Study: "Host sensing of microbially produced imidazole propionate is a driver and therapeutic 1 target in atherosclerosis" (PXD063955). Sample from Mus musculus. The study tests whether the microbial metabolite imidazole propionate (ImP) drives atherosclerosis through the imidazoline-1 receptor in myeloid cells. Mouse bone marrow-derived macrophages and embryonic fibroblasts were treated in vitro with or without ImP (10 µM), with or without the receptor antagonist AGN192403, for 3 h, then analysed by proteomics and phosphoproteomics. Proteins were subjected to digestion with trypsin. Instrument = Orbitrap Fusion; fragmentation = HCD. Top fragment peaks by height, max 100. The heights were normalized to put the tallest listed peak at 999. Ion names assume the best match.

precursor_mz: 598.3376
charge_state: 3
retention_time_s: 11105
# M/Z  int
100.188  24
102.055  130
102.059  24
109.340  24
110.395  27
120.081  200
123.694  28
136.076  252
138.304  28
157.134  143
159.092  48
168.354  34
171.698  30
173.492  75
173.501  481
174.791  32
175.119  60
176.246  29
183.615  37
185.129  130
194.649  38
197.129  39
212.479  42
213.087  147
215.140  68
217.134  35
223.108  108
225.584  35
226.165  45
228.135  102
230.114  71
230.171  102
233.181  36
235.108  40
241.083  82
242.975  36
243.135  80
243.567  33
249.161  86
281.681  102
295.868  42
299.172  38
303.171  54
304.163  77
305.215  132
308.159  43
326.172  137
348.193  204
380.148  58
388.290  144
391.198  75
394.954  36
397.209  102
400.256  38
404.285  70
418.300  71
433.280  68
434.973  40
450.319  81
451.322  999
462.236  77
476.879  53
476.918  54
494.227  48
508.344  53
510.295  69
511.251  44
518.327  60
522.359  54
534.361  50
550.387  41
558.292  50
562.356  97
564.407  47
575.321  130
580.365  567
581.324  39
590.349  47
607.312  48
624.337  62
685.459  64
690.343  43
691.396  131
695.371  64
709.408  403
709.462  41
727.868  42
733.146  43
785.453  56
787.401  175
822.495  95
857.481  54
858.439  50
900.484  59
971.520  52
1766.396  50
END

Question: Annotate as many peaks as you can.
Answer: 102.055 (Imm-E), 136.076 (Imm-Y), 157.134 (a2), 185.129 (b2), 213.087 (internal-PD), 215.140 (internal-LE-CO), 226.165 (y1++), 228.135 (internal-IN), 235.108 (internal-AY), 243.135 (internal-LE), 281.681 (y2-H2O++), 305.215 (cleaved tag), 326.172 (internal-PDL), 348.193 (b3), 391.198 (internal-YIN), 397.209 (internal-PDLA), 451.322 (y1), 462.236 (internal-AYIN), 510.295 (internal-PDLAL), 558.292 (b5-NH3), 562.356 (y2-H2O), 575.321 (b5), 580.365 (y2), 691.396 (y3-H2O), 709.408 (y3), 787.401 (b7), 822.495 (y4), 900.484 (b8), 971.520 (b9)

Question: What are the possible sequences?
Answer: LAYINPDLALEEK(+304.21)
How sure: 99%

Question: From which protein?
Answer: Stress-induced-phosphoprotein 1 (Stip1, Q60864), residues 352 to 364.

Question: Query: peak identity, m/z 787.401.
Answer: That's b7 at m/z 787.401, in other words the first 7 residues (LAYINPD), charge 1+.

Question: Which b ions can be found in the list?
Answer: b2, b3, b5, b7, b8 and b9.

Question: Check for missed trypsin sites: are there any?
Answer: Count: 0.